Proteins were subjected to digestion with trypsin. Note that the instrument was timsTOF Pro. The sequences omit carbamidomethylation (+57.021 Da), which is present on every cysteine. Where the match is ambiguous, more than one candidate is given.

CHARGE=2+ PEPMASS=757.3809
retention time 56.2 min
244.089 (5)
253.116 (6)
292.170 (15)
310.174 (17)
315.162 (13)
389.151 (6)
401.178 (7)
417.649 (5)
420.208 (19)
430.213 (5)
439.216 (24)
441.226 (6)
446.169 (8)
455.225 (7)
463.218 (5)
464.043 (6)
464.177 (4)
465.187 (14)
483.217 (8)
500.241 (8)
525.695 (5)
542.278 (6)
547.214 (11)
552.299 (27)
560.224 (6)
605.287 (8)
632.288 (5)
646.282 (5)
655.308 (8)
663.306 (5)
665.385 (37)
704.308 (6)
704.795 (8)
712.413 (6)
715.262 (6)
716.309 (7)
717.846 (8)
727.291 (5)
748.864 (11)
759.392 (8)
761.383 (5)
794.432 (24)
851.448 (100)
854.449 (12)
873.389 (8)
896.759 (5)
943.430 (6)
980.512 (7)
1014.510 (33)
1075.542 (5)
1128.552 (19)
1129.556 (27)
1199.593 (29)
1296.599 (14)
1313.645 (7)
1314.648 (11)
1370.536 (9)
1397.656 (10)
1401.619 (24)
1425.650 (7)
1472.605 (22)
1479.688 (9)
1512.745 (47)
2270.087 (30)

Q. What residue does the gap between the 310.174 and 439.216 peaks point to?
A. The interval measures 129.042 and matches glutamate (E), residue mass 129.043.

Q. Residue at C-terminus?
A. Lysine [K].

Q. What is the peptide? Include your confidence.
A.
- VTNANYGELLEYK (confidence 0.99)

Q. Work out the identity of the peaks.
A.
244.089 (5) ?
253.116 (6) ?
292.170 (15) ?
310.174 (17) y2
315.162 (13) b3
389.151 (6) ?
401.178 (7) int(TNAN)
417.649 (5) ?
420.208 (19) ?
430.213 (5) ?
439.216 (24) y3
441.226 (6) ?
446.169 (8) ?
455.225 (7) ?
463.218 (5) int(YGEL)
464.043 (6) ?
464.177 (4) int(NYGE)
465.187 (14) ?
483.217 (8) b5-NH3
500.241 (8) b5
525.695 (5) ?
542.278 (6) ?
547.214 (11) ?
552.299 (27) y4
560.224 (6) ?
605.287 (8) ?
632.288 (5) ?
646.282 (5) b6-NH3
655.308 (8) ?
663.306 (5) b6
665.385 (37) y5
704.308 (6) ?
704.795 (8) ?
712.413 (6) ?
715.262 (6) ?
716.309 (7) ?
717.846 (8) ?
727.291 (5) ?
748.864 (11) precursor-NH3^2
759.392 (8) ?
761.383 (5) ?
794.432 (24) y6
851.448 (100) y7
854.449 (12) ?
873.389 (8) ?
896.759 (5) ?
943.430 (6) ?
980.512 (7) ?
1014.510 (33) y8
1075.542 (5) b10
1128.552 (19) y9
1129.556 (27) ?
1199.593 (29) y10
1296.599 (14) y11-NH3
1313.645 (7) y11
1314.648 (11) y11 M+1
1370.536 (9) ?
1397.656 (10) y12-NH3
1401.619 (24) ?
1425.650 (7) ?
1472.605 (22) ?
1479.688 (9) ?
1512.745 (47) ?
2270.087 (30) ?